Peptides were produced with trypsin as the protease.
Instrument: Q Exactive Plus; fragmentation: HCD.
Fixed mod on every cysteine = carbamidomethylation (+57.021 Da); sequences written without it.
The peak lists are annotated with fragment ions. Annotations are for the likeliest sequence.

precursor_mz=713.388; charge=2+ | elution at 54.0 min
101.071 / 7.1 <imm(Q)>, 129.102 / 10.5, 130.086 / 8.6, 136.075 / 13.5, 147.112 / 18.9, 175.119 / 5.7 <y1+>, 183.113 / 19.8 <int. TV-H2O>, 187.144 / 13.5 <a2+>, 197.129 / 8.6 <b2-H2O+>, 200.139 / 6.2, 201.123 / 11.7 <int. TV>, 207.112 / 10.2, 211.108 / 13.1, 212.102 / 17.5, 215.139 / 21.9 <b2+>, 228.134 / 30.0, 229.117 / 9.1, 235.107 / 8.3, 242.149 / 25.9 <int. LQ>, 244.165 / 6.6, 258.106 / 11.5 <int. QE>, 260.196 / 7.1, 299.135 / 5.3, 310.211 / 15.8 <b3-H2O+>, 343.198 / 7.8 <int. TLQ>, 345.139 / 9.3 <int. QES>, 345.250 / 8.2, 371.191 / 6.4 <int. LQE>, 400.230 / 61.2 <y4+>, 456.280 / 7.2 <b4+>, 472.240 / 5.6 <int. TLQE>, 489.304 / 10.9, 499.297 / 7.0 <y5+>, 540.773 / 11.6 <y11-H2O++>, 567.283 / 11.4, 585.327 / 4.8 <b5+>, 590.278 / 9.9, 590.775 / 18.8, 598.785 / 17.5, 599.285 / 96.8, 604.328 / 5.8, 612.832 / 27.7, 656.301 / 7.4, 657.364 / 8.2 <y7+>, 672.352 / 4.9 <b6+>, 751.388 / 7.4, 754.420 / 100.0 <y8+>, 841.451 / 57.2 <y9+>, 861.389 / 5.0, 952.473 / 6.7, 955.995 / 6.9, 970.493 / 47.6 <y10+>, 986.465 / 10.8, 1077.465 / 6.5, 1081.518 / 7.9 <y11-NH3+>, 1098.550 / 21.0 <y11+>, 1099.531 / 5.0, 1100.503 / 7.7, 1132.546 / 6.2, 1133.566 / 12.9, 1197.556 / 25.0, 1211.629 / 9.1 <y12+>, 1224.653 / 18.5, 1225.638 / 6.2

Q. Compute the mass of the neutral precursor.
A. Computed: 1424.761 Da. Method: (m/z − 1.00728) × 2.

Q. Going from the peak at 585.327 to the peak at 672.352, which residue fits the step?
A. The step is 87.025; serine (S) has residue mass 87.032 and matches it.

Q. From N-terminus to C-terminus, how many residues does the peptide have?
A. The peptide has 14 residues.

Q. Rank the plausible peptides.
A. LTLQESPGTVPAGR, high